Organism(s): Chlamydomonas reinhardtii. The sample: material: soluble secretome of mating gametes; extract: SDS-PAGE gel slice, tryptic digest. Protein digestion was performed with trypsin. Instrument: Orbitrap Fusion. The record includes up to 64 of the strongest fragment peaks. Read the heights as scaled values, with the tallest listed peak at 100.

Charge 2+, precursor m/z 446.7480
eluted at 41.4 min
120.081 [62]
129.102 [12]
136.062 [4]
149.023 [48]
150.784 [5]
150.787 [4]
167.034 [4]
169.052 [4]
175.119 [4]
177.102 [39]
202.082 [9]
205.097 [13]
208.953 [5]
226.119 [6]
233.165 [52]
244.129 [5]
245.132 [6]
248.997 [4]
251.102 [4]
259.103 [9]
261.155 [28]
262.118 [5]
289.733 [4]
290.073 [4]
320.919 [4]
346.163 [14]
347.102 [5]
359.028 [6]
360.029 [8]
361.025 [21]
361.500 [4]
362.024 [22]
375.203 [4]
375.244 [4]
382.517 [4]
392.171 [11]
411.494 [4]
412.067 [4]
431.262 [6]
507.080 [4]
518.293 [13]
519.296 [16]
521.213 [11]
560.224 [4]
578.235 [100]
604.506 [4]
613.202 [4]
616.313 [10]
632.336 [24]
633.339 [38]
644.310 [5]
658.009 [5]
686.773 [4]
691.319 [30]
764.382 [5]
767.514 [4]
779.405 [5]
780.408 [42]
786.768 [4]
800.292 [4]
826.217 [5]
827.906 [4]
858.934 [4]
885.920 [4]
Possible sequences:
- IFNSGINK	99%
PTMs: none
Elemental formula: C40H65N11O12
Error: +0.0 ppm
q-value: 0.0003
Protein: Protein disulfide-isomerase (PDI, O48949)
Residues: 275-282
Organism: Chlamydomonas reinhardtii
Neutral mass: 891.481 Da
Annotated peaks:
120.081 → immonium F
129.102 → y1-H2O
233.165 → a2
244.129 → y2-NH3
259.103 → int(NSG)
375.203 → b3
431.262 → y4
518.293 → y5
632.336 → b6
779.405 → y7